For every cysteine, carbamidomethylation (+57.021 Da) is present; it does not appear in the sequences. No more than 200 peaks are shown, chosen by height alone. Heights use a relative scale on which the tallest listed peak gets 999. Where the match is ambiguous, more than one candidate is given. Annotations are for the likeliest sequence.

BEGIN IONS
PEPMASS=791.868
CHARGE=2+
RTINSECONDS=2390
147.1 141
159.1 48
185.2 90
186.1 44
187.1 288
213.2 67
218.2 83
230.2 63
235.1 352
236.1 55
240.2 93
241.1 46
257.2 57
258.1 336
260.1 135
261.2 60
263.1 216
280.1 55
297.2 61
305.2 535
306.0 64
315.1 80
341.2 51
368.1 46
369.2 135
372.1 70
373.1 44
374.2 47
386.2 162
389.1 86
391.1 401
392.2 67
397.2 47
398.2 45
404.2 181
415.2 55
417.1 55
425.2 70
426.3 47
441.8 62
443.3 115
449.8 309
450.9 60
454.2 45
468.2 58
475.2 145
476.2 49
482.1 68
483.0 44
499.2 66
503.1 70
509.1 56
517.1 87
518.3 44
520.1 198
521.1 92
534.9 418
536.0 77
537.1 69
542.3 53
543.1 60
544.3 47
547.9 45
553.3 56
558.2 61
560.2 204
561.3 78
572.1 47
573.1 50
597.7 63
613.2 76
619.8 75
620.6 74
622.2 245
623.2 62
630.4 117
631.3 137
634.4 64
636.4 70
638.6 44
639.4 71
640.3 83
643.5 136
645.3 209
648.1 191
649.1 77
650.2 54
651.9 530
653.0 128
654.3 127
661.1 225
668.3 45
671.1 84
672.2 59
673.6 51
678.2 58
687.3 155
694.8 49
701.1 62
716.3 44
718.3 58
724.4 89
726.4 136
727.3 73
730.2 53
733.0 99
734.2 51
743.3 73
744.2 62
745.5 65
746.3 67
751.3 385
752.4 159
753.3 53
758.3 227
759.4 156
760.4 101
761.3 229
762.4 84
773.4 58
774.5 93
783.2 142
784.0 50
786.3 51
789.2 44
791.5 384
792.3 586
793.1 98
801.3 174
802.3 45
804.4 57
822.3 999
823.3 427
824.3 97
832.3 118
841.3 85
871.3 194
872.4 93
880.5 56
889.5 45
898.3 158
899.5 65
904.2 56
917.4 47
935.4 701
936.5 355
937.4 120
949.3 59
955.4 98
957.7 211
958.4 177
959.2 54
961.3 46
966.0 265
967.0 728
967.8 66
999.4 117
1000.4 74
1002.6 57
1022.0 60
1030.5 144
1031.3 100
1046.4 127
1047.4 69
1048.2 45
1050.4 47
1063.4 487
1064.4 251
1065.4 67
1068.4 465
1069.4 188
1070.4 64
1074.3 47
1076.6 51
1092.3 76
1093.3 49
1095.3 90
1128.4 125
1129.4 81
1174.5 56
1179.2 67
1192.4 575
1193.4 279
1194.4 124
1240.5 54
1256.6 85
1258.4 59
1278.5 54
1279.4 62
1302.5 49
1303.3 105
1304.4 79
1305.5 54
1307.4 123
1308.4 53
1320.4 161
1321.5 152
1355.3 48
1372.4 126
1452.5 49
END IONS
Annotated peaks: 147.1 [y(1)] | 218.2 [y(2)] | 305.2 [y(3)] | 404.2 [y(4)] | 475.2 [y(5)] | 622.2 [y(6)] | 751.3 [y(7)] | 822.3 [y(8)] | 935.4 [y(9)] | 1063.4 [y(10)] | 1192.4 [y(11)] | 1320.4 [y(12)] | 726.4 [y(13) 2+] | 263.1 [b(2)] | 391.1 [b(3)] | 520.1 [b(4)] | 648.1 [b(5)] | 761.3 [b(6)] | 832.3 [b(7)] | 961.3 [b(8)] | 1278.5 [b(11)] | 386.2 [y(4)-H2O] | 917.4 [y(9)-H2O] | 1046.4 [y(10)-NH3] | 1174.5 [y(11)-H2O] | 503.1 [b(4)-NH3] | 743.3 [b(6)-H2O] | 235.1 [a(2)] | 392.2 [b(3) 13C] | 476.2 [y(5) 13C] | 521.1 [b(4) 13C] | 623.2 [y(6) 13C] | 649.1 [b(5) 13C] | 752.4 [y(7) 13C] | 762.4 [b(6) 13C] | 823.3 [y(8) 13C] | 936.5 [y(9) 13C] | 1047.4 [y(10)-NH3 13C] | 1064.4 [y(10) 13C] | 1193.4 [y(11) 13C] | 1321.5 [y(12) 13C]
First choice: MMQEQLAEM[Oxidation]AVSAK, firm
Elemental formula: C64H111N17O23S3 | Explained intensity: 36% | Cleavages seen: 13 of 13 | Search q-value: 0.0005 | Taxon: Sus scrofa | Observed mass: 1581.721 Da | Stretches of unproven order: none

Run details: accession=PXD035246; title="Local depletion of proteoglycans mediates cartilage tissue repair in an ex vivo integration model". Sampled organism(s): Sus scrofa domesticus. The sample: material: articular cartilage explant; medium: SILAC DMEM with 10% dialyzed FBS, heavy arginine and lysine. Enzyme: trypsin. MS2 spectra: HCD, acquired on Orbitrap Fusion Lumos. Low-resolution MS/MS; allow 0.5 m/z on fragment masses.